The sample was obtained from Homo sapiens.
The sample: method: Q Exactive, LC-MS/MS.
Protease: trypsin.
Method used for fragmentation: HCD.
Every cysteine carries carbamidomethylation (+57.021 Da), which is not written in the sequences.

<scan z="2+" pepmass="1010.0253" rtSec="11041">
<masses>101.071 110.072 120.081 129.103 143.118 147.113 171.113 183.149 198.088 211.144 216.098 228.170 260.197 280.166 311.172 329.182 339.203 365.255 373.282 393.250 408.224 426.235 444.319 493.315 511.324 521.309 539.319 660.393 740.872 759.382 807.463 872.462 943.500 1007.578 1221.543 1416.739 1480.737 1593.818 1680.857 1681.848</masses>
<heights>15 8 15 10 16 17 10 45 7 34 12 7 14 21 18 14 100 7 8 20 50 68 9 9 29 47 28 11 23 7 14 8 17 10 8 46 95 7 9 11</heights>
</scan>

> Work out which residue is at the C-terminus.
Lysine, written K.

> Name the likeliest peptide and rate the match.
PIQSLPNM(+15.99)DSIFSEALLK (confidence 0.99)

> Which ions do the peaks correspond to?
101.071  immonium Q
120.081  immonium F
129.103  y1-H2O
147.113  y1
183.149  a2
198.088  int. QS-H2O
211.144  b2
216.098  int. QS
260.197  y2
311.172  int. IQS-H2O
329.182  int. IQS
339.203  b3
373.282  y3
408.224  b4-H2O
426.235  b4
444.319  y4
511.324  a5
521.309  b5-H2O
539.319  b5
660.393  y6
740.872  y13 2+
807.463  y7
1007.578  y9
1416.739  y13-CH4SO
1480.737  y13
1593.818  y14
1680.857  y15
1681.848  y15 isotope

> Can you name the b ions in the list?
b2, b3, b4 and b5.

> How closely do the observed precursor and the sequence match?
The expected m/z is 1010.0270, making the error -1.7 ppm.